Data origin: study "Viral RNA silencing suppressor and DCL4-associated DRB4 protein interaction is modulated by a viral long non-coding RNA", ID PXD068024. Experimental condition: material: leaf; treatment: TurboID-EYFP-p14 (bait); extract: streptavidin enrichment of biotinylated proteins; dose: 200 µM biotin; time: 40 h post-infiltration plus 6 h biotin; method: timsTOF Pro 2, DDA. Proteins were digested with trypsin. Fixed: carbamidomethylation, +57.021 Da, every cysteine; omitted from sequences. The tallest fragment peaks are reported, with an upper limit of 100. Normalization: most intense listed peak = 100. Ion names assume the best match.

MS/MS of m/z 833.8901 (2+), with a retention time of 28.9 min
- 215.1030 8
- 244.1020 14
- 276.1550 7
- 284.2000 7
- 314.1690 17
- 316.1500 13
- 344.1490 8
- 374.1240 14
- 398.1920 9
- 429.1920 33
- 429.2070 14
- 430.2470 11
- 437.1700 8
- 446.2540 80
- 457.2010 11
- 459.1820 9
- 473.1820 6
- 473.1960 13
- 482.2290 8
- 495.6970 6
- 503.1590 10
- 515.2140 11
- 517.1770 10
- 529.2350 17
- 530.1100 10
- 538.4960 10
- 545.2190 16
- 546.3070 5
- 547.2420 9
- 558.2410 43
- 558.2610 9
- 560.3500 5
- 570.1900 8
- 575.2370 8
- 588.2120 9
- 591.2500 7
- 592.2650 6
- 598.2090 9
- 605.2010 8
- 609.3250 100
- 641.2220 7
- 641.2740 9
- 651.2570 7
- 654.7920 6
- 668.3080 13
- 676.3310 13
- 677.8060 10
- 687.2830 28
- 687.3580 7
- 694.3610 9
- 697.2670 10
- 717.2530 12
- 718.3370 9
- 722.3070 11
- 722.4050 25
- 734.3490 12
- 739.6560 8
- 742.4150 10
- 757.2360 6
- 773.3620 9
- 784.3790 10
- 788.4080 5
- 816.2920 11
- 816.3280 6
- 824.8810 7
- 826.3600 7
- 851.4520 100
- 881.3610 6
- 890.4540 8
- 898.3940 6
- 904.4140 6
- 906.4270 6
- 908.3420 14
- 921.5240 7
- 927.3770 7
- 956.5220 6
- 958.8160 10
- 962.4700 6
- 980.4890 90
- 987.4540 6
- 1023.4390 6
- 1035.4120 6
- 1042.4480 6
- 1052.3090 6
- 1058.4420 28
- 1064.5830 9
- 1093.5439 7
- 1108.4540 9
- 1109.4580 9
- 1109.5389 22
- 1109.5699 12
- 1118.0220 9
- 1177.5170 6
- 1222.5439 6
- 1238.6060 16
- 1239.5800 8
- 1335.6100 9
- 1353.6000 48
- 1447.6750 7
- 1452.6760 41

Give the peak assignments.
609.3250,y5
851.4520,y7
980.4890,y8
446.2540,y4
1353.6000,y11
558.2410,b5
1452.6760,y12
429.1920,b4
687.2830,b6
1058.4420,b9
722.4050,y6
1109.5389,y9
314.1690,b3
668.3080,y11-H2O^2+
517.1770,internal-EEEE
503.1590,internal-DEEE
718.3370,y12-NH3^2+
1335.6100,y11-H2O
215.1030,b2
482.2290,y8-NH3^2+
276.1550,y2
824.8810,precursor-H2O^2+
962.4700,y8-H2O
816.3280,b7

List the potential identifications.
DVVDEEEEIYGLEK
Assignment confidence: confident, 99%

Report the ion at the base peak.
The signal at m/z 609.3250 is annotated y5: the last 5 residues (YGLEK), charge 1+.

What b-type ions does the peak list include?
b2, b3, b4, b5, b6, b7 and b9.